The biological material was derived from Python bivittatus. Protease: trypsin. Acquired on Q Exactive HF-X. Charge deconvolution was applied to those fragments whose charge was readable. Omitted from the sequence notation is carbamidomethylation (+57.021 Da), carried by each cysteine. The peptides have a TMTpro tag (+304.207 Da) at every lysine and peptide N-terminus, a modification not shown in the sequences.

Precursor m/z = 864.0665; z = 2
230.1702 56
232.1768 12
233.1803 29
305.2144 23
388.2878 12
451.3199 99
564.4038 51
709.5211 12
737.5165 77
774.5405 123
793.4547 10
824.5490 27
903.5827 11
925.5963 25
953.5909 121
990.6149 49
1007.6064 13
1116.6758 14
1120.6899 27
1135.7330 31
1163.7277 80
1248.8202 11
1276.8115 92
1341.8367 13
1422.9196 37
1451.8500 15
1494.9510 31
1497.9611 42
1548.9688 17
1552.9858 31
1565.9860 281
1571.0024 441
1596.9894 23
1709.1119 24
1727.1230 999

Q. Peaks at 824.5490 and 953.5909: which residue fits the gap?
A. That is a gap of 129.0419, so it matches glutamate (E) (residue mass 129.0426).

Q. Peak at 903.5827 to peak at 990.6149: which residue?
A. Taking the difference yields 87.0322, in agreement with serine (S), residue mass 87.0320.

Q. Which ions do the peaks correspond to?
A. 305.21 whole tag | 451.32 y1 | 564.40 y2 | 709.52 a1 | 737.52 b1 | 774.54 y4 | 824.55 b2 | 903.58 y5 | 925.60 a3 | 953.59 b3 | 990.61 y6 | 1135.73 a5 | 1163.73 b5 | 1248.82 a6 | 1276.81 b6 | 1727.12 p

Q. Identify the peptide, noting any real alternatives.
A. KSEPIIK
Confidence in the match: very strong, 99%

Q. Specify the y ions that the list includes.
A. y1, y2, y4, y5 and y6.

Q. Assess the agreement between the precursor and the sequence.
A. The error is +0.6 ppm, given a calculated m/z of 864.0660.

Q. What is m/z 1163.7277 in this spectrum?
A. The signal at m/z 1163.7277 is annotated b5: the first 5 residues (KSEPI), charge 1+.

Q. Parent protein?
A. NADH-cytochrome b5 reductase (LOC103065095, A0A9F5N0A7), residues 183 to 189.